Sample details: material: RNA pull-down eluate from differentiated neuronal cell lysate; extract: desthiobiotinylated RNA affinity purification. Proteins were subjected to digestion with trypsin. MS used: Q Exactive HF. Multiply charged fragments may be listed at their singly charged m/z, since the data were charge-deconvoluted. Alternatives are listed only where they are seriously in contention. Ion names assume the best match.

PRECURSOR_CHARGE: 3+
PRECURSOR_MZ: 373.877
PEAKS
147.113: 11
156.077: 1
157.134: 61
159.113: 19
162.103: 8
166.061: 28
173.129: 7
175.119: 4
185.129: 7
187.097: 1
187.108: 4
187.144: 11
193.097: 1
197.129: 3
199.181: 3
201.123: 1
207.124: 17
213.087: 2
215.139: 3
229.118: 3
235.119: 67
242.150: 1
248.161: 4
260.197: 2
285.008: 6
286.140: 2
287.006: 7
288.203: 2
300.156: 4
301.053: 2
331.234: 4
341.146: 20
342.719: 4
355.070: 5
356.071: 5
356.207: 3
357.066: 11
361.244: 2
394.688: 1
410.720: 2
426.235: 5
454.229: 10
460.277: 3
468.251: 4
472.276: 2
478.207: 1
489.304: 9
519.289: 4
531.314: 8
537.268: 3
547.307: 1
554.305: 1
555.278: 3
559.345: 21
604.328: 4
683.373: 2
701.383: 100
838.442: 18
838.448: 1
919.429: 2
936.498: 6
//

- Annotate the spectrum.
  y1 = 147.113, a2 = 157.134, b2 = 185.129, LT-CO internal = 187.144, LT-H2O internal = 197.129, PH-CO internal = 207.124, PD internal = 213.087, LT internal = 215.139, PH internal = 235.119, QL internal = 242.150, y2 = 248.161, PDQ internal = 341.146, y3 = 361.244, y7-H2O²⁺ = 410.720, PDQL internal = 454.229, y8²⁺ = 468.251, y4-NH3 = 472.276, HPDQ internal = 478.207, y4 = 489.304, PDQLT internal = 555.278, y5 = 604.328, y6-H2O = 683.373, y6 = 701.383, y7 = 838.442

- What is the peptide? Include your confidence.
  AIPHPDQLTK [0.99]

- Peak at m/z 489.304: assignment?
  The ion y4 accounts for m/z 489.304: the last 4 residues (QLTK), charge 1+.

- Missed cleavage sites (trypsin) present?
  Count: 0.